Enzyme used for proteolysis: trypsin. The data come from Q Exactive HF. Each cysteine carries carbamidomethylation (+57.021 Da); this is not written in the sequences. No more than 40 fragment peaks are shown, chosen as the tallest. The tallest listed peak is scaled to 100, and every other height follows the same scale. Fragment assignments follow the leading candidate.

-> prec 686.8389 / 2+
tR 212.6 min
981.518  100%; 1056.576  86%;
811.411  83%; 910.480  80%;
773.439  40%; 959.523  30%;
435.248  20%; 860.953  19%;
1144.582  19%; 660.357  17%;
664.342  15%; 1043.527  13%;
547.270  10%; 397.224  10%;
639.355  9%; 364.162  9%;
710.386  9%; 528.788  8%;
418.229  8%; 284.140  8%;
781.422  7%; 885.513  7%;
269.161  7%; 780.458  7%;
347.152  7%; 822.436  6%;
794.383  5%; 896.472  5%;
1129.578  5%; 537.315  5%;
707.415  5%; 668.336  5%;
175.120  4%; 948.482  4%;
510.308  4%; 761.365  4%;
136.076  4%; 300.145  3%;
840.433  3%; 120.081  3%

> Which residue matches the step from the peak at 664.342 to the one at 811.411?
The distance between the peaks is 147.069, which fits the residue mass of phenylalanine (F), 147.068.

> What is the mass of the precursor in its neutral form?
First m/z − 1.00728, then × 2: 1371.663 Da.

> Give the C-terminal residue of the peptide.
Arginine, i.e. R.

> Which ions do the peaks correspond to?
120.081 imm. F; 136.076 imm. Y; 175.120 y1; 664.342 y5; 794.383 y6-NH3; 811.411 y6; 910.480 y7; 981.518 y8; 1144.582 y9

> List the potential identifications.
GGGGYAVFNDIFR
Reliability: 0.99

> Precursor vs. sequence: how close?
Referenced to the computed m/z of 686.8359, the error is +4.4 ppm.

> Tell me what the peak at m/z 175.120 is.
m/z 175.120: y1, the last residue (R), charge 1+.